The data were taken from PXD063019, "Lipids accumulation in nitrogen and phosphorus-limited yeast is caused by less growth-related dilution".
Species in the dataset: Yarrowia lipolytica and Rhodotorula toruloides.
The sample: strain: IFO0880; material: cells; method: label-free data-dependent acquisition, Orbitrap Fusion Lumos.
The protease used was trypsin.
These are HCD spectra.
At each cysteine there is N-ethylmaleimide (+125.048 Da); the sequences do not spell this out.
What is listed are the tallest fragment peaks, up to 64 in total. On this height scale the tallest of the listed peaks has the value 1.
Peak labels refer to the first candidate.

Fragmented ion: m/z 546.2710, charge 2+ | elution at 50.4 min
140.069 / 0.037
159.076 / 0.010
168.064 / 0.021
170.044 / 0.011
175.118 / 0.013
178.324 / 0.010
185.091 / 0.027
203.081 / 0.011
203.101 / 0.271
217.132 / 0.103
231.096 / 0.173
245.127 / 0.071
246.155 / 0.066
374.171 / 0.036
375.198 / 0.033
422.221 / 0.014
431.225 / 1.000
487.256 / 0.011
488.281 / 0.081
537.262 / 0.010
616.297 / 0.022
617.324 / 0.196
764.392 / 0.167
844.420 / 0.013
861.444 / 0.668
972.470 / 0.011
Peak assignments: 431.225 -> y7++, 861.444 -> y7, 203.101 -> a2, 617.324 -> y5, 231.096 -> b2, 764.392 -> y6, 217.132 -> int(PF-CO), 488.281 -> y4, 245.127 -> int(PF), 246.155 -> y2, 374.171 -> int(EPF), 375.198 -> y3, 616.297 -> int(PFELE), 422.221 -> y7-H2O++, 175.118 -> y1, 844.420 -> y7-NH3, 487.256 -> int(PFEL), 972.470 -> y8-H2O, 537.262 -> precursor-H2O++
First choice: TEPFELEAR
Posterior probability: 0.99
Measured neutral mass: 1090.527 Da